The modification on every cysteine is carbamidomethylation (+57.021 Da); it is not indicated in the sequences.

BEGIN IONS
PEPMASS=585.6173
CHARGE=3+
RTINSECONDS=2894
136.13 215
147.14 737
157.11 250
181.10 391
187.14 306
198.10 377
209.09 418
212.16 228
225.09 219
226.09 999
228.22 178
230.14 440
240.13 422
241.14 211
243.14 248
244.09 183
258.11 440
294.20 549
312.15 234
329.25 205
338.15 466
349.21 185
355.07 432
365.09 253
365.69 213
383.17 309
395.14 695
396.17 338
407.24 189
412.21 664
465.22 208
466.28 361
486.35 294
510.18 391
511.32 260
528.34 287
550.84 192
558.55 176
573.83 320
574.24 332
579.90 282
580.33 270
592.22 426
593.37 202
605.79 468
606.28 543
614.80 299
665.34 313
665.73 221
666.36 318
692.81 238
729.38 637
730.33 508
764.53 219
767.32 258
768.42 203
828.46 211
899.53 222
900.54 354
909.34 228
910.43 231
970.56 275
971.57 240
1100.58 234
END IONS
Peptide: QNEGVQEAAVHNALM(+15.99)K 0.99
Chemical formula: C72H119N23O26S; Precursor error: -6.6 ppm; Matched intensity: 28%; Protein match: Clathrin heavy chain (AB1Y20_005212, A0AB34J4Q6); Protein positions: 267-282; Protein's organism: Prymnesium parvum; Observed mass: 1753.830 Da; Order not shown by the fragments: Q1-N2, G4-V5, Q6-E7, N12-A13
Fragment matches: y1 (147.14); y6 (729.38); y2 (294.20); y5 (592.22); y5-H2O (574.24); y11²⁺ (614.80); b5 (528.34); precursor-H2O³⁺ (579.90); y9 (970.56); b7-H2O (767.32); b2 (243.14); y13²⁺ (692.81); b9-H2O (909.34); y8 (899.53); b2-H2O (225.09); y7 (828.46); y5 iso1 (593.37); y3 (407.24)

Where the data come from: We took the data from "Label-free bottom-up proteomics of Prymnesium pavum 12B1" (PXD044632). Origin (species): Prymnesium parvum. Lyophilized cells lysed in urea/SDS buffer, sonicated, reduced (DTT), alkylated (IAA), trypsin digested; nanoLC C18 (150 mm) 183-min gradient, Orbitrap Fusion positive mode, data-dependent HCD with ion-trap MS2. Experimental condition: strain: 12B1; material: lyophilized cell pellet; extract: tryptic peptides (urea/SDS lysate). The peptides result from digestion with trypsin. Measured on Orbitrap Fusion (HCD). Low-resolution MS/MS; allow 0.5 m/z on fragment masses.